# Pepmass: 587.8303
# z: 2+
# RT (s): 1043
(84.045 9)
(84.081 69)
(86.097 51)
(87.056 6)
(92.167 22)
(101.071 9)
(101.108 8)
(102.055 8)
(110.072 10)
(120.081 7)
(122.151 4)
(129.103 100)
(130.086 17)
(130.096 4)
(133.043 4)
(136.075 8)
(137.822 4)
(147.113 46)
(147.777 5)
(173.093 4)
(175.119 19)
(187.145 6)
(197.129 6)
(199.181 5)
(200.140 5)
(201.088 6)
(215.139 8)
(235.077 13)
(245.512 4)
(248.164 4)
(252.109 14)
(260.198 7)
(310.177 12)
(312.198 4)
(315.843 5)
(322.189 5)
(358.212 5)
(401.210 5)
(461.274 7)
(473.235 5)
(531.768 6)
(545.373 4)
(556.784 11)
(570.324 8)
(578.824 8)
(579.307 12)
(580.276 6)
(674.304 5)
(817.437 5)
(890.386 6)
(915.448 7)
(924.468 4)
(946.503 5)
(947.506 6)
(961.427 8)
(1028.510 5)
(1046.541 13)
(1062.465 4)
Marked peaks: 84.045 = imm Q-NH3, 84.081 = imm K-NH3, 86.097 = imm L/I, 87.056 = imm N, 101.071 = imm Q, 101.108 = a(1)+, 129.103 = y(1)-H2O+, 130.086 = y(1)-NH3+, 147.113 = y(1)+, 260.198 = y(2)+, 358.212 = b(3)+, 401.210 = b(7)++, 461.274 = y(4)+, 473.235 = b(4)+, 578.824 = p-H2O++, 579.307 = p-NH3++, 817.437 = y(7)+, 915.448 = b(8)+, 1046.541 = y(9)+
Proposed peptide: KTQDQISNIK (prob. 0.99)
Molecular formula: C49H87N15O18; Share of listed intensity explained: 59%; Cleavages seen: 7 of 9; Protein match: LIM and SH3 domain protein 1 (Lasp1, Q61792); Location: 112-121; Species: Mus musculus; Stretches of unproven order: T2-Q3, Q5-I6

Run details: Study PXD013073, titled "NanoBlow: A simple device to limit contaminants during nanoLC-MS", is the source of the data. Species sampled: Mus musculus. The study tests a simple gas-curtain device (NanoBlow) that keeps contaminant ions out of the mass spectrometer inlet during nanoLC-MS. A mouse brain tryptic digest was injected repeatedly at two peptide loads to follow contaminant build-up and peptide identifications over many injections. The sample: material: brain tryptic digest; dose: 100 ng peptide injected. The peptides come from proteins digested with trypsin. Instrument: Q Exactive, HCD.